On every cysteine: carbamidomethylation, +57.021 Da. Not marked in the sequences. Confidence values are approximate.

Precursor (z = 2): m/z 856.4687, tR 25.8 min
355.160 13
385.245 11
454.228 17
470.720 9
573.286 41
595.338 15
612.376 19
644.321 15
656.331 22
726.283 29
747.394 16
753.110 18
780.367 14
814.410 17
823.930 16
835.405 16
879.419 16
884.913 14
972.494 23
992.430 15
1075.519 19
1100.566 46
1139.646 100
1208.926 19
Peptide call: AVLTNIQAEKAPQEVT - 0.90
Modifications: none; Formula: C74H126N20O26; Calculated monoisotopic mass: 1710.9152 Da; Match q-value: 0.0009; Precursor neutral mass: 1710.923 Da; Cleavage: one end was not made by the enzyme; Order taken from the database: A1-T4, N5-I6, A8-K10, P12-E14, V15-T16
Peak labels:
1139.646	b11
1100.566	y10
573.286	y5
972.494	y9
612.376	b6
454.228	PQEV internal
747.394	b14^2
595.338	b6-NH3
644.321	y6
355.160	PQE internal
385.245	b4

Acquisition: The biological material was derived from Arabidopsis thaliana. The sample: material: rosette leaf, StrepTactin affinity eluate. The digestion used trypsin. Acquired on Q Exactive.